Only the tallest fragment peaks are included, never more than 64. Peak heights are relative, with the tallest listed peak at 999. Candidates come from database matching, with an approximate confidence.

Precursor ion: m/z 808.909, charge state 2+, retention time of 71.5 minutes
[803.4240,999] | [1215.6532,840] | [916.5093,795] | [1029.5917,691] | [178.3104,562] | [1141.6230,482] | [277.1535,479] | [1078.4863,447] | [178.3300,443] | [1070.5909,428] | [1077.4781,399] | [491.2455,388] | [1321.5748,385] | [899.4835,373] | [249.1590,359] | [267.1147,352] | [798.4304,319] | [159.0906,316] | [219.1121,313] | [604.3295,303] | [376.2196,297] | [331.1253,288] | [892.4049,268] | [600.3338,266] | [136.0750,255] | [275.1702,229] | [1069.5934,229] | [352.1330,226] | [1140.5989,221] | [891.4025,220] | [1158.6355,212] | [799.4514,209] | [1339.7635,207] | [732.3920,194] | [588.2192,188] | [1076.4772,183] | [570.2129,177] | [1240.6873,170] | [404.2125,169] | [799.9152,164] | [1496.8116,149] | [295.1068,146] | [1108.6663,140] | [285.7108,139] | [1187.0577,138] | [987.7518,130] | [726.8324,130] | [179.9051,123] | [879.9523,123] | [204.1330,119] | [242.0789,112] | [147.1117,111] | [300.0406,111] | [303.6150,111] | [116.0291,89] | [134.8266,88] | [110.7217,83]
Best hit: AGSDAGELIAQLSEAGK, probability 99%
Modifications: none; Molecular formula: C67H113N19O27; Precursor neutral mass: 1615.803 Da; Residues whose order the peaks leave open: A1-D4
Peak assignments: 147.1117 -> y1, 204.1330 -> y2, 275.1702 -> y3, 404.2125 -> y4, 491.2455 -> y5, 604.3295 -> y6, 732.3920 -> y7, 803.4240 -> y8, 916.5093 -> y9, 1029.5917 -> y10, 1158.6355 -> y11, 1215.6532 -> y12, 331.1253 -> b4, 588.2192 -> b7, 899.4835 -> y9-17, 570.2129 -> b7-18

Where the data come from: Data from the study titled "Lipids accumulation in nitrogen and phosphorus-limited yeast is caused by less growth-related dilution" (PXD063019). Species in the dataset: Yarrowia lipolytica and Rhodotorula toruloides. Enzyme used for proteolysis: trypsin. For these spectra the fragmentation method was HCD.